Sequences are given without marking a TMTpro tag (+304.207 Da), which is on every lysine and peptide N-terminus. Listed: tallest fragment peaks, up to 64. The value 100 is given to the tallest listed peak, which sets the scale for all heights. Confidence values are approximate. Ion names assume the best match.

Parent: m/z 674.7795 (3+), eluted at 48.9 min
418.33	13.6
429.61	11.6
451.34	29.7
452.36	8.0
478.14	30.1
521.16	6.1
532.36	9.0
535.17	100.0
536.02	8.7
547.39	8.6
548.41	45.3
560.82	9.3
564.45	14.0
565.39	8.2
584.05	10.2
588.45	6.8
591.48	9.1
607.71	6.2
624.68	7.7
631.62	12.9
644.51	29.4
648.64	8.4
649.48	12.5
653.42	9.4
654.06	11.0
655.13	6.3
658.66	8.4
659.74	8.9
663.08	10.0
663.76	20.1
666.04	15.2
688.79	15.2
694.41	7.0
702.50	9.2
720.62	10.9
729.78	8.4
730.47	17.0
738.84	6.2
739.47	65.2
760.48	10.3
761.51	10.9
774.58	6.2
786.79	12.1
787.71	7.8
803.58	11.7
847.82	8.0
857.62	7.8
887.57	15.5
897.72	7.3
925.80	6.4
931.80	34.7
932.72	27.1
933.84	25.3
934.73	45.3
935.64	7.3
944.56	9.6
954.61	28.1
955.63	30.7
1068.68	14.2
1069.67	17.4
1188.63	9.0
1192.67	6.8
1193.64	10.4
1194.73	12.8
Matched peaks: y1 +K at 451.34; y2 +I at 564.45; y4 +PV at 760.48; y5 +P at 857.62; y5^2 at 429.61; y6 +P at 954.61; y6^2 at 478.14; b1 +L at 418.33; b4 +FAK at 1068.68; b4^2 at 535.17; b8^2 at 730.47; b9^2 +I at 786.79; b2-H2O or y2-NH3 at 547.39; y1+i at 452.36
Rank 1: LFAKPPPVIK [very strong, 99%]
PTMs: only the fixed ones
Elemental formula: C80[13C]21H167N15[15N]6O20
Intensity explained: 30%
Backbone bonds with an ion: 6 of 9
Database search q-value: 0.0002
Protein match: Probable ATP-dependent RNA helicase DHX37 (DHX37, Q8IY37)
Location: 422-431
Precursor neutral mass: 2021.317 Da
Residues the ladder does not order: F2-K4, P7-V8

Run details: The sample was taken from Homo sapiens. Sample conditions: strain: HEK293T; material: cultured cells; extract: AHA-labelled newly synthesized proteins, streptavidin enrichment. The sample was digested using trypsin. Precursors were fragmented using CID; instrument: Orbitrap Fusion Lumos. MS2 resolution: low (0.5 m/z tolerance).